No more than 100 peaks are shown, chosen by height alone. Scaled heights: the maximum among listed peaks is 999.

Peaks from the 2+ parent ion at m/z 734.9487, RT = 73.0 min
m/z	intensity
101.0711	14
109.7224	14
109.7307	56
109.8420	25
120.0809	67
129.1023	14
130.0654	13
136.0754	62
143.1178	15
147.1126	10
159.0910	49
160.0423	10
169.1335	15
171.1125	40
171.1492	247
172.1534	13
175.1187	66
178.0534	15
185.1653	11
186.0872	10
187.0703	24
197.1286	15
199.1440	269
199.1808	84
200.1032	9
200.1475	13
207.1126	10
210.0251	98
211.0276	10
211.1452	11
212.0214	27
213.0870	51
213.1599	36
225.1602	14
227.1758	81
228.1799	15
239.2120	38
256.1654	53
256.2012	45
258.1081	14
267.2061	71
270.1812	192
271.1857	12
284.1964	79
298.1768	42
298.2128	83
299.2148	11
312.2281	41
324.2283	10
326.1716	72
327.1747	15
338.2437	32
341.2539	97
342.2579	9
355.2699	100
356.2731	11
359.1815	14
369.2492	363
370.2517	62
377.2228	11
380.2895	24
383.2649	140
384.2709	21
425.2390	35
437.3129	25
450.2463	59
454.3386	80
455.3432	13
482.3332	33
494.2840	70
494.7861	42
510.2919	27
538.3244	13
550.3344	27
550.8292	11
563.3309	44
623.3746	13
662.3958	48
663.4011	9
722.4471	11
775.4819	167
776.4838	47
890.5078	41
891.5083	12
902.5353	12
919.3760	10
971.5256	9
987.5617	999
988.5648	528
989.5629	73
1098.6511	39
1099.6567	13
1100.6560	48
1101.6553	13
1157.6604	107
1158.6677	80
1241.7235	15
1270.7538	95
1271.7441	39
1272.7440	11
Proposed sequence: VVLGIPDIVIGFAR
Est. probability: 99%
Molecular formula: C70H117N17O17
Calculated monoisotopic mass: 1467.8813 Da
Error: +1.0 ppm
Matched intensity: 74%
Cleavages seen: 10 of 13
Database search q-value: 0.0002
Organism: Felis catus
Residues whose order the peaks leave open: G11-A13
Fragment annotation:
y1 175.1187
y4 450.2463
y5 563.3309
y6 662.3958
y7 775.4819
y8 890.5078
y9 987.5617
y9²⁺ 494.2840
y10²⁺ 550.8292
y11 1157.6604
y12 1270.7538
b2 199.1440
b3 312.2281
b4 369.2492
b5 482.3332
a2 171.1492
a4 341.2539
a5 454.3386
int(LG-CO) 143.1178
int(LG) 171.1125
int(VL-CO) 185.1653
int(IP) 211.1452
int(PD) 213.0870
int(VL) 213.1599
int(VLG) 270.1812
int(LGI) 284.1964
int(IPD) 326.1716
int(VLGI) 383.2649
int(PDIV) 425.2390
int(PDIVI) 538.3244
imm(F) 120.0809
a2 iso1 172.1534
b2 iso1 200.1475
int(VLG) iso1 271.1857
int(IPD) iso1 327.1747
a4 iso1 342.2579
b4 iso1 370.2517
int(VLGI) iso1 384.2709
a5 iso1 455.3432
y9²⁺ iso1 494.7861
y6 iso1 663.4011
y7 iso1 776.4838
y8 iso1 891.5083
y9 iso1 988.5648
y9 iso2 989.5629
y11 iso1 1158.6677

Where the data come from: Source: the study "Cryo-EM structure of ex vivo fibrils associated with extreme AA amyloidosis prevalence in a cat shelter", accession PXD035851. Species sampled: Felis catus. Conditions of this sample: strain: domestic short hair; material: kidney; health: AA amyloidosis with renal failure; setting: animal shelter. Protease for the digest: trypsin. Note that the data were acquired on Q Exactive with HCD fragmentation.